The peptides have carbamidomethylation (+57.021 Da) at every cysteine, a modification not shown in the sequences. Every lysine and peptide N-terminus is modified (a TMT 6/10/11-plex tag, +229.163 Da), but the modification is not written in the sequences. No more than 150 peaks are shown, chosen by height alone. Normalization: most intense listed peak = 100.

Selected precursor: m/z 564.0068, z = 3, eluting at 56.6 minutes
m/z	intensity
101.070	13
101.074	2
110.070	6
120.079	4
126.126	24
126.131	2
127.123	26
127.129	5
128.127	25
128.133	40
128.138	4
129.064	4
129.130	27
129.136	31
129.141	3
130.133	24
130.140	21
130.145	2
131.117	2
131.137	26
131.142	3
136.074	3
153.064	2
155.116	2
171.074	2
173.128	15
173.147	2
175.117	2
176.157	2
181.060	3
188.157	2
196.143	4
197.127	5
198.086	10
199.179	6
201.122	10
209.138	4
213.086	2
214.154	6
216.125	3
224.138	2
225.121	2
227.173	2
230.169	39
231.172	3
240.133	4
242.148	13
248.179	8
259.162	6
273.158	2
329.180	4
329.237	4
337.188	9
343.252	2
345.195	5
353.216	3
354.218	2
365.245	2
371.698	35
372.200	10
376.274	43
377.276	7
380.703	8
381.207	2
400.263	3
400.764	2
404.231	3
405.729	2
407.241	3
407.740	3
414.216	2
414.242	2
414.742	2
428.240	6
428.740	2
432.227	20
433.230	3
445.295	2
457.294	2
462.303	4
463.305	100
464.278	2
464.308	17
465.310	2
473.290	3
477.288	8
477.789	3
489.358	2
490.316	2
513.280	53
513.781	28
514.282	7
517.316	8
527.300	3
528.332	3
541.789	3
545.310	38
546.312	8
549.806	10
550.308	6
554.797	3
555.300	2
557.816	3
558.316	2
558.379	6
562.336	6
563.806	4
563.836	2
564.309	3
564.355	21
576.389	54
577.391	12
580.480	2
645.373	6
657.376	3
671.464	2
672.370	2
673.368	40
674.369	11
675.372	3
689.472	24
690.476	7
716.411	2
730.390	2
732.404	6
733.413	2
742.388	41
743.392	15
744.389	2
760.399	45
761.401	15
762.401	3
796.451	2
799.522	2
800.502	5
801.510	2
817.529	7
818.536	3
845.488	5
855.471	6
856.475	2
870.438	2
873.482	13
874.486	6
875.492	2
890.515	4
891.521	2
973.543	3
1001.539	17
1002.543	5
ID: DSLQSLQLLSK - 99%
Elemental formula: C69[13C]8H134N16[15N]2O23
Theoretical neutral mass: 1689.0078 Da
Precursor mass error: -5.5 ppm
Share of listed intensity explained: 72%
Cleavages seen: 10 of 10
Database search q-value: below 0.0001
Source protein: RAS protein activator like-3 (Rasal3, Q8C2K5)
Organism: Mus musculus
Measured neutral mass: 1688.999 Da
Order not shown by the fragments: none
Peaks accounted for: 376.27: y1 | 463.31: y2 | 576.39: y3 | 689.47: y4 | 817.53: y5 | 345.20: b1 | 432.23: b2 | 545.31: b3 | 673.37: b4 | 760.40: b5 | 873.48: b6 | 1001.54: b7 | 445.30: y2-H2O | 558.38: y3-H2O | 671.46: y4-H2O | 799.52: y5-H2O | 800.50: y5-NH3 | 400.26: y5-H2O^2 | 457.29: y6-NH3^2 | 414.22: b2-H2O | 527.30: b3-H2O | 742.39: b5-H2O | 855.47: b6-H2O | 404.23: a2 | 517.32: a3 | 645.37: a4 | 732.40: a5 | 845.49: a6 | 973.54: a7 | 173.13: SL-CO internal | 199.18: LL-CO internal | 201.12: SL internal | 214.15: LQ-CO internal | 227.17: LL internal | 242.15: LQ internal | 329.18: SLQ internal | 101.07: Q immonium | 230.17: tag ion | 126.13: tag reporter | 126.13: tag reporter | 127.12: tag reporter | 127.13: tag reporter | 128.13: tag reporter | 128.13: tag reporter | 128.14: tag reporter | 129.13: tag reporter | 129.14: tag reporter | 129.14: tag reporter | 130.13: tag reporter | 130.14: tag reporter | 130.15: tag reporter | 131.14: tag reporter | 131.14: tag reporter | 231.17: tag ion 13C | 377.28: y1 13C | 400.76: y5-H2O^2 13C | 433.23: b2 13C | 464.31: y2 13C | 465.31: y2 13C2 | 546.31: b3 13C | 577.39: y3 13C | 674.37: b4 13C | 675.37: b4 13C2 | 690.48: y4 13C | 733.41: a5 13C | 743.39: b5-H2O 13C | 744.39: b5-H2O 13C2 | 761.40: b5 13C | 762.40: b5 13C2 | 801.51: y5-NH3 13C | 818.54: y5 13C | 856.48: b6-H2O 13C | 874.49: b6 13C | 875.49: b6 13C2 | 1002.54: b7 13C

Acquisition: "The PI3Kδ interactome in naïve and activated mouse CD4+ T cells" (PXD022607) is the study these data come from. Sample origin: Mus musculus. Recorded for this sample: material: CD4+ T cell blasts; extract: streptavidin affinity purification; mixed: p110δ-AviTag vs control pull-down, unstimulated vs TCR-stimulated. Enzymatic digestion was performed using trypsin. Instrument used: Q Exactive Plus. Fragmentation used: HCD.